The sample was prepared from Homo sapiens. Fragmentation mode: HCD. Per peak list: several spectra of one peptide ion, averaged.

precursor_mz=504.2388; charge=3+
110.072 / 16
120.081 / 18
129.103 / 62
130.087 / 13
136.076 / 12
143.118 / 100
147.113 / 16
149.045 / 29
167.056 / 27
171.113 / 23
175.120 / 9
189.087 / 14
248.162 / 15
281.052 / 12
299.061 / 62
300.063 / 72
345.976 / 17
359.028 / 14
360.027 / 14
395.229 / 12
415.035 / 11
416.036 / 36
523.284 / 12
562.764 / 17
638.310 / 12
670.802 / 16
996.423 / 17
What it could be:
#1 AVSEKDDQDGAFTK, probability 0.99
Mods: none
Intensity explained: 49%
Bonds covered: 8 of 13
Taxon: Homo sapiens
Order not shown by the fragments: A1-V2, S3-E4, D6-Q8, G10-A11
Labelled peaks:
ion	m/z
immonium F	120.08
y1-H2O+	129.10
y1-NH3+	130.09
a2+	143.12
y1+	147.11
b2+	171.11
y2+	248.16
y3+	395.23
y5+	523.28
y10++	562.76
y6+	638.31
y12++	670.80
y9+	996.42